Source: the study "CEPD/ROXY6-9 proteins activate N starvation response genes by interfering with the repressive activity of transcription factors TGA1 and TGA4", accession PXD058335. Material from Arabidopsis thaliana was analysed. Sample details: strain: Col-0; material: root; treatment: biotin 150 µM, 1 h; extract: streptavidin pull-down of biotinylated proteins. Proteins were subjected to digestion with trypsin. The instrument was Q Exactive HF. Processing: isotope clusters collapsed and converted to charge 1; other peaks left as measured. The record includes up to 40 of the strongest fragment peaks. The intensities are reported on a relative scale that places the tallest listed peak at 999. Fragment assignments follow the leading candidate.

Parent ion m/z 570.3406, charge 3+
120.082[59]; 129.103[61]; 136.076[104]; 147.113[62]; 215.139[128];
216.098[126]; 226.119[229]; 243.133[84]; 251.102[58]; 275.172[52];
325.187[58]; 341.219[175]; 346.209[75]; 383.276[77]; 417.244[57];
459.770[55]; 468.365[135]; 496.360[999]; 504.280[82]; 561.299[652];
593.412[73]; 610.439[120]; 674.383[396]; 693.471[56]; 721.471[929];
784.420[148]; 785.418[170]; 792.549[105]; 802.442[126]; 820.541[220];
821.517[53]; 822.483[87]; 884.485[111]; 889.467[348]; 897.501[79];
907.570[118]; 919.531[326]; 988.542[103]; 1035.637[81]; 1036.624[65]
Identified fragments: 129.103 = y1-H2O; 147.113 = y1; 216.098 = int(SQ); 226.119 = int(PQ); 275.172 = y2; 325.187 = int(PQV); 346.209 = y3; 383.276 = b3; 417.244 = y4; 468.365 = a4; 496.360 = b4; 504.280 = y5; 561.299 = y6; 593.412 = b5; 674.383 = y7; 721.471 = b6; 785.418 = y8-NH3; 792.549 = a7; 802.442 = y8; 820.541 = b7; 889.467 = y9; 907.570 = b8; 988.542 = y10; 1035.637 = b9
Ranking:
#1 RLLIPQVSQLGSAAQK, probability 99%
Modified residues: none | Monoisotopic mass: 1707.9996 Da | Precursor error: +0.2 ppm | Intensity explained: 76% | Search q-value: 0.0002